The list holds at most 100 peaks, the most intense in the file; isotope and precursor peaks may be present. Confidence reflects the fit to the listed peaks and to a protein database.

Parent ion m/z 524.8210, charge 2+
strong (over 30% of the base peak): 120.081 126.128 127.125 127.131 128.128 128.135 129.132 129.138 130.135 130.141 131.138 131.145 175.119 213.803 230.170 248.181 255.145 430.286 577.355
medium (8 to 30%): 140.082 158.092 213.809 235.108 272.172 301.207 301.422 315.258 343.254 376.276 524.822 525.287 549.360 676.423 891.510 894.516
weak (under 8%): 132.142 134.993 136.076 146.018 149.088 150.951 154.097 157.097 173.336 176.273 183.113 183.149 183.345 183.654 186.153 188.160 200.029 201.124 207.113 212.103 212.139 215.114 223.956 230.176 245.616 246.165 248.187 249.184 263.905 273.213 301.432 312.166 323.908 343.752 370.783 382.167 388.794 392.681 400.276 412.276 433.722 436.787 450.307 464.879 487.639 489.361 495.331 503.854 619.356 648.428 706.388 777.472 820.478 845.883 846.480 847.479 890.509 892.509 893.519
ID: [TMT6plex]-LSFVTPR
Reliability: 98%
Chemical formula: C46[13C]4H82N11[15N]O12
Matched intensity: 72%
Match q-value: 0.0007
From protein: FAT atypical cadherin 1 (Fat1, A0A1L1SQU7)
Location: 3792-3798
Measured neutral mass: 1047.627 Da
Order not shown by the fragments: none
Interpreted peaks: 175.119 (y1) | 272.172 (y2) | 619.356 (y5) | 706.388 (y6) | 343.254 (b1) | 430.286 (b2) | 577.355 (b3) | 676.423 (b4) | 777.472 (b5) | 158.092 (y1-17) | 255.145 (y2-17) | 412.276 (b2-18) | 315.258 (a1) | 549.360 (a3) | 648.428 (a4) | 524.822 (precursor^2) | 120.081 (imm. F) | 230.170 (whole tag) | 126.128 (reporter) | 127.125 (reporter) | 127.131 (reporter) | 128.128 (reporter) | 128.135 (reporter) | 129.132 (reporter) | 129.138 (reporter) | 130.135 (reporter) | 130.141 (reporter) | 131.138 (reporter) | 131.145 (reporter) | 132.142 (reporter 13C)

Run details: Source organism: Mus musculus. The sample: run type: fraction series; material: hippocampus; time: 12 months of age; extract: RIPA-insoluble fraction (8 M urea, 2% SDS); tmt mix: wild type and N40K transgenic; fraction: 30. Digestion: trypsin. Tandem mass spectra were obtained on Q Exactive HF by means of HCD fragmentation.